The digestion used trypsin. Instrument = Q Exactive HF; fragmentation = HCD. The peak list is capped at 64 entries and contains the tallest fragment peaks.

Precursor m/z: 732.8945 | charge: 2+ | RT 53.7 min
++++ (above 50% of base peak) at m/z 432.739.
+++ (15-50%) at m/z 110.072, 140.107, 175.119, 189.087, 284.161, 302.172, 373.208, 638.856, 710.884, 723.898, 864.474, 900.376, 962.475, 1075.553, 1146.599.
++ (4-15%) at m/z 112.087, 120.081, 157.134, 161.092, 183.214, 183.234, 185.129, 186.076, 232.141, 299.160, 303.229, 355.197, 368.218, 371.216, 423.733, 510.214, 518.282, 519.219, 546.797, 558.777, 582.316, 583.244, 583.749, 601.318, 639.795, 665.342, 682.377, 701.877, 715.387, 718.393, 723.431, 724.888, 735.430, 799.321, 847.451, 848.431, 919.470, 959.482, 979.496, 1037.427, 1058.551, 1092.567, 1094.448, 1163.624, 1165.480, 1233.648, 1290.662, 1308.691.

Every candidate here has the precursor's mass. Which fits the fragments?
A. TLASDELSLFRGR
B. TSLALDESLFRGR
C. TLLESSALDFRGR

Candidate B.

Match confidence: almost certain
Assignments: [(175.119, "y1+"), (232.141, "y2+"), (735.430, "y6+"), (368.218, "y6++"), (864.474, "y7+"), (432.739, "y7++"), (979.496, "y8+"), (1092.567, "y9+"), (546.797, "y9++"), (1163.624, "y10+"), (582.316, "y10++"), (638.856, "y11++"), (682.377, "y12++"), (189.087, "b2+"), (302.172, "b3+"), (373.208, "b4+"), (601.318, "b6+"), (1233.648, "b11+"), (1290.662, "b12+"), (371.216, "y3-NH3+"), (518.282, "y4-NH3+"), (718.393, "y6-NH3+"), (847.451, "y7-NH3+"), (423.733, "y7-H2O++"), (962.475, "y8-NH3+"), (1075.553, "y9-NH3+"), (1146.599, "y10-NH3+"), (284.161, "b3-H2O+"), (355.197, "b4-H2O+"), (161.092, "a2+"), (723.898, "prec-H2O++"), (157.134, "int LA-CO"), (185.129, "int LA"), (112.087, "immonium R-NH3"), (120.081, "immonium F")]